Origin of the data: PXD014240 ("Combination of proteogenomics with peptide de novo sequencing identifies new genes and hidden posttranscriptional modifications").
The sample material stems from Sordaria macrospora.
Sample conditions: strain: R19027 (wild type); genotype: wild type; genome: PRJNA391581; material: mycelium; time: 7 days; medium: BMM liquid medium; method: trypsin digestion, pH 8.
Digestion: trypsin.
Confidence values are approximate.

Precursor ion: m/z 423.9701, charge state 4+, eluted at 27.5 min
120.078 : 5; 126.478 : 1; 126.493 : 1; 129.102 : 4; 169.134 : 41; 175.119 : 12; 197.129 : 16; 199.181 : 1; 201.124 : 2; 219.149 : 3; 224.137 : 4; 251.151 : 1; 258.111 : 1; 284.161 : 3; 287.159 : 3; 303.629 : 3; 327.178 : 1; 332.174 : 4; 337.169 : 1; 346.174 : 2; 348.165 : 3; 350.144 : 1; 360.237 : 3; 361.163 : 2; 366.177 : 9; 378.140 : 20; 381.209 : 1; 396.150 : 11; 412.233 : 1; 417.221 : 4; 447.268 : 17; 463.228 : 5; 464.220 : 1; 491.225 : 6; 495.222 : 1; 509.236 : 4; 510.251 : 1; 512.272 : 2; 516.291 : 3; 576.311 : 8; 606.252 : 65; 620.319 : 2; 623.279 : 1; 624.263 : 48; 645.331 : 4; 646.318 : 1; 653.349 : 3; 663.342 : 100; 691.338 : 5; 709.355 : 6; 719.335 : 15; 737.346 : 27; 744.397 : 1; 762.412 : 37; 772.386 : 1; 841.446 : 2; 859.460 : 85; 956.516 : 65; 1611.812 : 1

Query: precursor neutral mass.
Applying (m/z − 1.00728) × 4 yields 1691.851 Da.

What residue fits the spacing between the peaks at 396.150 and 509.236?
The interval measures 113.086 and matches leucine or isoleucine (L/I), residue mass 113.084.

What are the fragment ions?
  169.134 internal PV-CO
  175.119 y1+
  197.129 internal PV
  224.137 y4++
  251.151 internal HL
  284.161 internal PVS
  287.159 y8+++
  303.629 b5-H2O++
  332.174 y6++
  360.237 y3+
  366.177 internal HLD
  378.140 b3-H2O+
  396.150 b3+
  447.268 y4+
  491.225 b4-H2O+
  495.222 internal EHLD
  509.236 b4+
  576.311 y5+
  606.252 b5-H2O+
  624.263 b5+
  645.331 y6-H2O+
  646.318 y6-NH3+
  663.342 y6+
  709.355 a6+
  719.335 b6-H2O+
  737.346 b6+
  744.397 y7-H2O+
  762.412 y7+
  841.446 y8-H2O+
  859.460 y8+
  956.516 y9+

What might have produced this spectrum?
EEHLDIPPVSESGKR
Conf.: 99%

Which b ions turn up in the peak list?
b3, b4, b5 and b6.

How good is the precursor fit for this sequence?
The calculated m/z equals 423.9692; accordingly, the error equals +2.0 ppm.

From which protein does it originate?
Vacuolar protein sorting-associated protein 9a (SMACR_00836, A0A8S9A3A3), residues 433 to 447.